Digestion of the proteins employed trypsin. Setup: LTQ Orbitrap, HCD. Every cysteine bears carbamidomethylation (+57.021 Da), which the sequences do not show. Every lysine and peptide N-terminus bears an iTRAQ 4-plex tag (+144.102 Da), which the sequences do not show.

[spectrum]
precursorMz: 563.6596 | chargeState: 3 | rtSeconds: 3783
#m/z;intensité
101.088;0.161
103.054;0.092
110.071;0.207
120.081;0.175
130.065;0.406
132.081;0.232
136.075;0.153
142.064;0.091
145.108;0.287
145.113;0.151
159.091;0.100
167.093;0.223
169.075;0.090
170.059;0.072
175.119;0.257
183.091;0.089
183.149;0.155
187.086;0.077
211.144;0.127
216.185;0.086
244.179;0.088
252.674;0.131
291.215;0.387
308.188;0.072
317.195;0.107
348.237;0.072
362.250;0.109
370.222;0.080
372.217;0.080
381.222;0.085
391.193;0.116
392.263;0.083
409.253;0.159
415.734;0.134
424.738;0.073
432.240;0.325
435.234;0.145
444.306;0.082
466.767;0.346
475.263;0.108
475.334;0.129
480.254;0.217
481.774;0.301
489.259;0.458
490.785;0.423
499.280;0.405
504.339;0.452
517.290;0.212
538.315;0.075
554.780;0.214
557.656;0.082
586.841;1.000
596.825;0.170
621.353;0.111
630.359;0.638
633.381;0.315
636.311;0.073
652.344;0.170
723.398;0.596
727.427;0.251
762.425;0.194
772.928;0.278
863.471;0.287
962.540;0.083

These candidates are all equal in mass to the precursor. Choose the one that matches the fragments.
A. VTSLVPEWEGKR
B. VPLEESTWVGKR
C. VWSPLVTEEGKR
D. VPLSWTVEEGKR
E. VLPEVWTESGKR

C fits best.

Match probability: 99%
Ion assignments: immonium W at 159.091; y1 at 175.119; internal PL-CO at 183.149; internal PL at 211.144; a1 at 216.185; b1 at 244.179; y3^2 at 252.674; y4-H2O^2 at 308.188; y4^2 at 317.195; y6^2 at 432.240; y7^2 at 481.774; b3-H2O at 499.280; y3 at 504.339; b3 at 517.290; y8^2 at 538.315; p-H2O^3 at 557.656; y9^2 at 586.841; y10-H2O^2 at 621.353; y10^2 at 630.359; y4 at 633.381; y11^2 at 723.398; b5 at 727.427; y5 at 762.425; y6 at 863.471; y7 at 962.540